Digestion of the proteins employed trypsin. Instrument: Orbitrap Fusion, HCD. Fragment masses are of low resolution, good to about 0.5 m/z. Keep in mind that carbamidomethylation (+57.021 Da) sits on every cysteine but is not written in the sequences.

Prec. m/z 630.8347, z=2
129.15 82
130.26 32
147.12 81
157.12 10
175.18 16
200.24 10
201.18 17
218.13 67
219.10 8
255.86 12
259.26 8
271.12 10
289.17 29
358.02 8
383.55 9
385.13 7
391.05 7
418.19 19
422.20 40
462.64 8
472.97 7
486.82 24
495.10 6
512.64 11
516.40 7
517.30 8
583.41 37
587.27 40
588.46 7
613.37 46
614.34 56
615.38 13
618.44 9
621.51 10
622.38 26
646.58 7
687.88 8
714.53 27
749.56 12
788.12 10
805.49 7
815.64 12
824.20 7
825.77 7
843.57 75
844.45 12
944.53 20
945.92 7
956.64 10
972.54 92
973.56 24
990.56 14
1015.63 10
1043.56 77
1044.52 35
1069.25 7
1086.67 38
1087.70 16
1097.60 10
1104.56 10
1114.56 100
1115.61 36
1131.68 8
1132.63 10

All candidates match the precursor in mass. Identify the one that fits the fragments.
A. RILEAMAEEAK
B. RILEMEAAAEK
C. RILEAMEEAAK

C. Matched b and y ions stand at 11 for A, 10 for B and 17 for C.

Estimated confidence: 99%
Interpreted peaks:
| m/z | ion |
|---|---|
| 129.15 | a1 |
| 147.12 | y1 |
| 200.24 | y2-H2O |
| 201.18 | y2-NH3 |
| 218.13 | y2 |
| 271.12 | y3-H2O |
| 289.17 | y3 |
| 418.19 | y4 |
| 422.20 | b7++ |
| 486.82 | b8++ |
| 583.41 | b5 |
| 714.53 | b6 |
| 843.57 | b7 |
| 844.45 | b7 M+1 |
| 944.53 | a8 |
| 972.54 | b8 |
| 973.56 | b8 M+1 |
| 1043.56 | b9 |
| 1044.52 | b9 M+1 |
| 1097.60 | b10-NH3 |
| 1104.56 | y10 |
| 1114.56 | b10 |
| 1115.61 | b10 M+1 |